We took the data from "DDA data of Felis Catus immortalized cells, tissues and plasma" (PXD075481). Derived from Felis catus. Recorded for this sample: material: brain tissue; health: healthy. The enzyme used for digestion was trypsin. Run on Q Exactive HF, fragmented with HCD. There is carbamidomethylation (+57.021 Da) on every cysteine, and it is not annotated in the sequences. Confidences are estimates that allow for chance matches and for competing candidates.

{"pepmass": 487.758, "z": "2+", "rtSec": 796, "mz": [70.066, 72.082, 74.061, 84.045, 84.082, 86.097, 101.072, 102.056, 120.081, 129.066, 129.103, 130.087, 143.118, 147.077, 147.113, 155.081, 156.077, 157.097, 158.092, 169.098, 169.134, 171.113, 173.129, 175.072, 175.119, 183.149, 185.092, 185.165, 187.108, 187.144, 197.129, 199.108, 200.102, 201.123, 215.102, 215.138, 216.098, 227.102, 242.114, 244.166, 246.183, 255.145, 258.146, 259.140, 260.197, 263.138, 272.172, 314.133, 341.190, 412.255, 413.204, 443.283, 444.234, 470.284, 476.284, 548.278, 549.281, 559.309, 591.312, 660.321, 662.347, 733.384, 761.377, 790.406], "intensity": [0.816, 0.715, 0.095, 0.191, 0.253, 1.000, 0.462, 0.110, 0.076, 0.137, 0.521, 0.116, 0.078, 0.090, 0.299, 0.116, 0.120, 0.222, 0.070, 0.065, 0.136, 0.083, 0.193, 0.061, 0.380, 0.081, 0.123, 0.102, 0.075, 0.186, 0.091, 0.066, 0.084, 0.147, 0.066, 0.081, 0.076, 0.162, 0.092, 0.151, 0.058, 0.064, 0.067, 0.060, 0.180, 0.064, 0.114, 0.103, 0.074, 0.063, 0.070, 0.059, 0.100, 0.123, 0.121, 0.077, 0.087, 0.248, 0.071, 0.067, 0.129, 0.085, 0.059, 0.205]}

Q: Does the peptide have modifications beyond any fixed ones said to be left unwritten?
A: None to report.

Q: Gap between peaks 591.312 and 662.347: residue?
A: Gap 71.035: alanine (A), residue mass 71.037.

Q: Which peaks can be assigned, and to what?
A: 175.119 y1 +R, 476.284 y4 +LTS, 591.312 y5 +D, 662.347 y6 +A, 733.384 y7 +A, 790.406 y8 +G, 444.234 y9²⁺ +P, 185.092 b2 +SP, 242.114 b3 +G, 158.092 y1-NH3, 157.097 a2, 200.102 internal GAA, 70.066 imm. P, 74.061 imm. T, 86.097 imm. L/I

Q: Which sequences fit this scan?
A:
1. SPGAADLTSR [90%]

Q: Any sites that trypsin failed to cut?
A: No missed sites.

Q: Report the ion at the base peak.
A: The ion observed at m/z 86.097 is imm. L/I. It represents the immonium ion of leucine or isoleucine.

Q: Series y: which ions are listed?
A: y1, y4, y5, y6, y7, y8 and y9.

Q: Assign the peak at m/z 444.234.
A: m/z 444.234 represents y9²⁺, namely the last 9 residues (PGAADLTSR), charge 2+.